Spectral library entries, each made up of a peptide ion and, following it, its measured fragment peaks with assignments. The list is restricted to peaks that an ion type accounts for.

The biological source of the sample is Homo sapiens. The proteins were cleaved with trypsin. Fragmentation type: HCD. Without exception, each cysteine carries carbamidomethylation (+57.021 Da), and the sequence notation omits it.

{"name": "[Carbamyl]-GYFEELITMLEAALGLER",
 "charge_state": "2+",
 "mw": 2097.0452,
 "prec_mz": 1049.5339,
 "peak_mz": [120.081,136.075,175.118,259.093,264.096,277.118,372.178,383.172,406.160,411.166,417.248,474.265,540.206,587.354,658.388,669.249,729.422,782.329,858.465,895.418,971.550,978.458,996.452,1102.585,1109.483,1203.638,1316.728,1429.817],
 "abundance": [40,33,30,8,35,24,9,6,33,47,30,58,52,25,33,100,38,57,43,14,67,26,7,35,8,82,34,12],
 "annotation": ["Imm-F","Imm-Y","y1","int EE","b2","int FE","int EEL","a3","int FEE","b3","y3","y4","b4","y5","y6","b5","y7","b6","y8","b7","y9","b8-H2O","b8","y10","b9-H2O","y11","y12","y13"]}
Assignment confidence: 0.99

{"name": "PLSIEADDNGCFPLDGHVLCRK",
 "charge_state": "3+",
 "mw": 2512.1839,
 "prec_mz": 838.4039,
 "peak_mz": [120.081,129.103,147.113,173.129,183.149,201.123,211.144,280.166,287.099,298.177,393.250,435.243,576.331,597.825,675.399,869.478,894.422,951.933,987.455,1043.466,1051.975,1108.517,1109.019,1143.519,1152.033,1194.645],
 "abundance": [31,14,12,23,100,20,51,23,19,42,14,14,19,19,13,42,16,15,23,13,26,11,19,11,45,35],
 "annotation": ["Imm-F","y1-H2O","y1","int LS-CO","a2","int LS","b2","b3-H2O","int DNG","b3","b4-H2O","y7++","y4","y10++","y5","y7","y15++","y16++","y17++","y18-NH3++","y18++","y19++","y19++ iso1","y20-NH3++","y20++","y10"]}
Assignment confidence: 0.99